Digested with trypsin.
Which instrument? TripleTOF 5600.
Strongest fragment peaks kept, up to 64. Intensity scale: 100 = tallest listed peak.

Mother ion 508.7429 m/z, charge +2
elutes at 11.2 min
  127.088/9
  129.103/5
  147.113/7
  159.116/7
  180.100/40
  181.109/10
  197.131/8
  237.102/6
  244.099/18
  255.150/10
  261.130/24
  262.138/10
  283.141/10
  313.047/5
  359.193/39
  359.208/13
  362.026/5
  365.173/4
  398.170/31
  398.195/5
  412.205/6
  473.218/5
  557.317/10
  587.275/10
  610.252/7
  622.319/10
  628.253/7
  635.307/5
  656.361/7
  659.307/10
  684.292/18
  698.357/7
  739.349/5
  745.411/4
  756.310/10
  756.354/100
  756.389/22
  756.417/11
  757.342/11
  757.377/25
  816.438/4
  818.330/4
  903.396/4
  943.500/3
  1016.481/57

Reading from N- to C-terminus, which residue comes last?
That is lysine (K).

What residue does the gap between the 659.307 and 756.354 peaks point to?
Taking the difference yields 97.047, in agreement with proline (P), residue mass 97.053.

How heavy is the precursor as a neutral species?
1015.471 Da, i.e. (m/z − 1.00728) × 2.

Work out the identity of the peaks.
ion	m/z
y1	147.11
y2	262.14
y3	359.19
y6	659.31
y7	756.35
y8	903.40
b2	261.13
y1-H2O	129.10
internal-PGQ	283.14
internal-PGQD	398.17
internal-PGQDPD	610.25

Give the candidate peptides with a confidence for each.
1. LM(ox)PGQDPDK [confident]